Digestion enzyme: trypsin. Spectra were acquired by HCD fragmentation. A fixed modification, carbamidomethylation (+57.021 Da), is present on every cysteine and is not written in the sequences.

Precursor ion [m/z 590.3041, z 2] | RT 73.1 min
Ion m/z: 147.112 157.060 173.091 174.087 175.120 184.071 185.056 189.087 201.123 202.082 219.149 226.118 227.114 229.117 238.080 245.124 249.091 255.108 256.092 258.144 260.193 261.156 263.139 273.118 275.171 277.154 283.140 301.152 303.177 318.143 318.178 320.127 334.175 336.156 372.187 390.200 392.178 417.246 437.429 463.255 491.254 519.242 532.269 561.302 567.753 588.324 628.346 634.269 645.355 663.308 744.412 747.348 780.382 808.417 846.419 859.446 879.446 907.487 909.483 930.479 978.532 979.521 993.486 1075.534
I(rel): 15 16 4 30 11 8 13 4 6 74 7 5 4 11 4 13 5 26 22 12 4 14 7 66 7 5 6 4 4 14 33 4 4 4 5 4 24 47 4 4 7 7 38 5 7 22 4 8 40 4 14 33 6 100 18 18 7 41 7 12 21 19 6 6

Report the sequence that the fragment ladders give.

The 2+ precursor at m/z 590.3041 corresponds to a neutral mass of 1178.594 Da.

Reading the y ions from the C-terminus, with water plus a proton (19.018) as the start:
y1 147.112: +128.094 = K
y2 261.156: +114.044 = N
y3 318.178: +57.022 = G
y4 417.246: +99.068 = V
y5 532.269: +115.023 = D
y6 645.355: +113.086 = L/I
y7 808.417: +163.062 = Y
y8 907.487: +99.070 = V
y9 978.532: +71.045 = A
MH+ exceeds the last y ion by 201.07, corresponding to a mass that would fit N + S

b ladder from the N-terminus, baseline proton = 1.007:
b2 202.082: +201.075 = a mass that would fit N + S
b3 273.118: +71.036 = A
b4 372.187: +99.069 = V

What the steps support is (201.075 Da)AVYLDVGNK; they leave the rest open. I and L are not distinguished.

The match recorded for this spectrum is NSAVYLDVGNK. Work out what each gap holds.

The gap of 201.075 is NS, calculated 201.075.
Total: 1178.593 Da calculated, 1178.594 Da from the precursor.

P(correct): 99%
Ion assignments: 808.417 = y7; 202.082 = b2; 273.118 = b3; 417.246 = y4; 907.487 = y8; 645.355 = y6; 532.269 = y5; 318.178 = y3; 174.087 = a2; 255.108 = b3-H2O; 392.178 = int YLD; 256.092 = b3-NH3; 978.532 = y9; 147.112 = y1; 261.156 = y2; 245.124 = a3; 185.056 = b2-NH3; 258.144 = int SAV; 229.117 = int LD; 184.071 = b2-H2O; 263.139 = int VY; 201.123 = int LD-CO; 372.187 = b4; 277.154 = int YL; 334.175 = int AVY; 301.152 = y3-NH3
Likely also present: STFVIDEDQK, charge 2, m/z 591.29; its peaks: 189.087 = b2; 275.171 = y2; 336.156 = b3; 390.200 = y3; 519.242 = y4; 634.269 = y5; 747.348 = y6; 846.419 = y7; 993.486 = y8